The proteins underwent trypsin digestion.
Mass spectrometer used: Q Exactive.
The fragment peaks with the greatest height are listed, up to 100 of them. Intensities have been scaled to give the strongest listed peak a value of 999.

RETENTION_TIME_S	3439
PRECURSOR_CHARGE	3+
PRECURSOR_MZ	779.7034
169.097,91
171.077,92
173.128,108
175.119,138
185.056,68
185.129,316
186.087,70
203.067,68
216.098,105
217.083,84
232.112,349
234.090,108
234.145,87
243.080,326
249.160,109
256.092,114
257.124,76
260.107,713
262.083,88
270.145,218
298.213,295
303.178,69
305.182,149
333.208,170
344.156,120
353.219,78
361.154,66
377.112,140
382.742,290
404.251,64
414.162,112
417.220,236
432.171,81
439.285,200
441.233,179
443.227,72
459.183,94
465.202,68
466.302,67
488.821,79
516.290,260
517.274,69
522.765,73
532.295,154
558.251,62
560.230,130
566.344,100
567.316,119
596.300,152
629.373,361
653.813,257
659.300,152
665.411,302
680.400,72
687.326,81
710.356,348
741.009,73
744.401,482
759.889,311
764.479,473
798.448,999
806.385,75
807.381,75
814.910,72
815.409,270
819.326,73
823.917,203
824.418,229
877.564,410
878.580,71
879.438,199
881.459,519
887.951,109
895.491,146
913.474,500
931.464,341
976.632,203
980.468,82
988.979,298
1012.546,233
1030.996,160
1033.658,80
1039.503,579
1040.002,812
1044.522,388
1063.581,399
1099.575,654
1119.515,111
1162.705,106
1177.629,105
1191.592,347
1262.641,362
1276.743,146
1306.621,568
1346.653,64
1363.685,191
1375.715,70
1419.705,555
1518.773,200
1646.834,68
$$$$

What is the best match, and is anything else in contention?
VC(cam)TDSQQVIDFYHDIVNQR (confidence 0.99)

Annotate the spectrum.
- y1, 175.119
- int(DS-H2O), 185.056
- int(DS), 203.067
- int(SQ), 216.098
- int(TD), 217.083
- a2, 232.112
- int(C(cam)T-CO), 234.090
- int(QQ), 257.124
- b2, 260.107
- int(C(cam)T), 262.083
- y2, 303.178
- int(SQQ), 344.156
- b3, 361.154
- int(C(cam)TD), 377.112
- y3, 417.220
- int(TDSQ), 432.171
- y7^2, 441.233
- int(SQQV), 443.227
- int(DSQQ), 459.183
- y4, 516.290
- y8^2, 522.765
- y9^2, 596.300
- y5, 629.373
- y10^2, 653.813
- y11^2, 710.356
- y6, 744.401
- y12^2, 759.889
- y13-H2O^2, 814.910
- y13-NH3^2, 815.409
- b7, 819.326
- y13^2, 823.917
- y13^2 iso1, 824.418
- y14-NH3^2, 879.438
- y7, 881.459
- y14^2, 887.951
- y15^2, 931.464
- y16-NH3^2, 980.468
- y16^2, 988.979
- y17-NH3^2, 1030.996
- y17^2, 1039.503
- y17^2 iso1, 1040.002
- y8, 1044.522
- y18^2, 1119.515
- y9, 1191.592
- y10, 1306.621
- y11, 1419.705
- y12, 1518.773
- y13, 1646.834
Further peaks fit a co-eluting peptide: RAPGLAVVLVGENPASQIYVASK, charge 3, m/z 780.44; its peaks: y2 234.145, y3 305.182, y4 404.251, b6 566.344, y5 567.316, b7 665.411, y6 680.400, b8 764.479, b9 877.564, y8 895.491, b10 976.632, b11 1033.658, y10 1063.581, b12 1162.705, y11 1177.629, b13 1276.743, y13 1363.685